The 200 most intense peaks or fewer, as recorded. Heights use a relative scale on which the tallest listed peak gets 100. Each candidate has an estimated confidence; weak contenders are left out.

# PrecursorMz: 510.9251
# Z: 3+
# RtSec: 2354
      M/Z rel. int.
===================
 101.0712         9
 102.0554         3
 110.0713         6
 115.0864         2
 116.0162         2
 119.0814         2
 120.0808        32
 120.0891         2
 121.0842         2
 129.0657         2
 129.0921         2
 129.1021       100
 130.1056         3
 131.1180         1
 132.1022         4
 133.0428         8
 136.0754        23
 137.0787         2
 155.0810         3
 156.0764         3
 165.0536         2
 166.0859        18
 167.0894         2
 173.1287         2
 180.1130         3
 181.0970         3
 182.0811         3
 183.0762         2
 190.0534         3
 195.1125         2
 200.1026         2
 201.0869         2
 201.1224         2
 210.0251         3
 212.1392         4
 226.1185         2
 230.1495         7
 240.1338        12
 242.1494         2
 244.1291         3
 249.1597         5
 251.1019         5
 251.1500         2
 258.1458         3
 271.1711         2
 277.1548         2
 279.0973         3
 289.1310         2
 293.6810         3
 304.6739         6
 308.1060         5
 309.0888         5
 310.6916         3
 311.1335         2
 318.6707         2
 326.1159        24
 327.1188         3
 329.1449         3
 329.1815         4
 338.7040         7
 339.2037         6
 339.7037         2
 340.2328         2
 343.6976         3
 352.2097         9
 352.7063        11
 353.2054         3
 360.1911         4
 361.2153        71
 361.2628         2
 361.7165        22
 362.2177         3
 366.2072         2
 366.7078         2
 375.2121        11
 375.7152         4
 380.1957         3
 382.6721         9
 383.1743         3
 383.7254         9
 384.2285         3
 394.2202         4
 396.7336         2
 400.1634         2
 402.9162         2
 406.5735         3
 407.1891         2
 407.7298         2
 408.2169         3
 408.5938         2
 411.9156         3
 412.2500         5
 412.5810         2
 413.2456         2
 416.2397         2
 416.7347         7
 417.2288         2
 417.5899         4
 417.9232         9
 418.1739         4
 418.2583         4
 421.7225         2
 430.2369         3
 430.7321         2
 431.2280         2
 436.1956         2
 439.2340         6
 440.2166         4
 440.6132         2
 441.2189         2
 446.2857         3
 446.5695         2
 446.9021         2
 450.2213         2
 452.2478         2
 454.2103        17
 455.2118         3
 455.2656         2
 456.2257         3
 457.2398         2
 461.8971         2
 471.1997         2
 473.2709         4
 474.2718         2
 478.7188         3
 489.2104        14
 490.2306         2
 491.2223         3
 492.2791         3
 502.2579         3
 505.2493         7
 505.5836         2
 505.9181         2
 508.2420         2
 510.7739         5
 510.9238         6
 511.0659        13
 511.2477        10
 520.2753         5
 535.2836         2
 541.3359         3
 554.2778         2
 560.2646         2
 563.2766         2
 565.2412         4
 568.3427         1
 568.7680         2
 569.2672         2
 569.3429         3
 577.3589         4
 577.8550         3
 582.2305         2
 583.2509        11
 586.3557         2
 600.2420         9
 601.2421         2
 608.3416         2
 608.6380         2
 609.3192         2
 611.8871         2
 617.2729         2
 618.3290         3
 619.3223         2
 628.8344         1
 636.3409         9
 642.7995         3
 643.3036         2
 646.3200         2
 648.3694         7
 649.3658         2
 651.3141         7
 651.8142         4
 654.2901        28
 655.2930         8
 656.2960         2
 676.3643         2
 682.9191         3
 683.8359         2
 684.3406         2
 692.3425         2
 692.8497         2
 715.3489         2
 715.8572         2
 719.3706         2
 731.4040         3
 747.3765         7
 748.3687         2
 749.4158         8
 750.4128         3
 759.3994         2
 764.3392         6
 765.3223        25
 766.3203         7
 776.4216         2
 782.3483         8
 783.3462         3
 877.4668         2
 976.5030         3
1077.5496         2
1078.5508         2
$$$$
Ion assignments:
- y1, 166.0859
- y2, 326.1159
- y3, 454.2103
- y4, 583.2509
- y5, 654.2901
- y6, 782.3483
- y10 2+, 651.3141
- b2, 230.1495
- b4, 473.2709
- b5 2+, 318.6707
- b6, 749.4158
- b6 2+, 375.2121
- b9, 1077.5496
- y2-H2O, 308.1060
- y4-H2O, 565.2412
- y6-H2O, 764.3392
- y6-NH3, 765.3223
- y6-H2O 2+, 382.6721
- y10-NH3 2+, 642.7995
- b2-H2O, 212.1392
- b3-H2O, 340.2328
- b5-H2O, 618.3290
- b6-H2O, 731.4040
- b6-H2O 2+, 366.2072
- b7-H2O 2+, 430.2369
- b7-NH3 2+, 430.7321
- prec-NH3 3+, 505.2493
- prec 3+, 510.9238
- QAE-H2O internal, 311.1335
- QAE internal, 329.1449
- AEK internal, 329.1815
- EKC(+57.02)-H2O internal, 400.1634
- KDY internal, 407.1891
- EKC(+57.02) internal, 418.1739
- QAEK internal, 457.2398
- AEKC(+57.02) internal, 489.2104
- KDYL internal, 520.2753
- KKDY internal, 535.2836
- immonium Q, 101.0712
- immonium E, 102.0554
- immonium F, 120.0808
- immonium C(cam), 133.0428
- immonium Y, 136.0754
- immonium F isotope, 121.0842
- immonium Y isotope, 137.0787
- y1 isotope, 167.0894
- y2 isotope, 327.1188
- b6-H2O 2+ isotope, 366.7078
- b6 2+ isotope, 375.7152
- y6-H2O 2+ isotope, 383.1743
- y3 isotope, 455.2118
- b4 isotope, 474.2718
- prec-NH3 3+ isotope, 505.5836
- prec-NH3 3+ 2nd isotope, 505.9181
- y10-NH3 2+ isotope, 643.3036
- y10 2+ isotope, 651.8142
- y5 isotope, 655.2930
- y5 2nd isotope, 656.2960
- b6 isotope, 750.4128
- y6-NH3 isotope, 766.3203
- y6 isotope, 783.3462
- b9 isotope, 1078.5508
Leading candidate: TKKDYLQAEKC(+57.02)F [99%]
Mods: carbamidomethylation on C11
Elemental formula: C68H107N17O21S
Matched intensity: 39%
Protein's organism: Homo sapiens
Observed mass: 1529.753 Da

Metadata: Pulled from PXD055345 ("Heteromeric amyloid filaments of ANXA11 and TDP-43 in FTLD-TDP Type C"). The sample comes from Homo sapiens. Recorded for this sample: material: prefrontal cortex, sarkosyl-insoluble filament extract; clinical group: FTLD-TDP type C; extract: sarkosyl-insoluble, chymotrypsin digest; fraction: 2. Peptides were produced with chymotrypsin as the protease. Setup: Q Exactive Plus, HCD.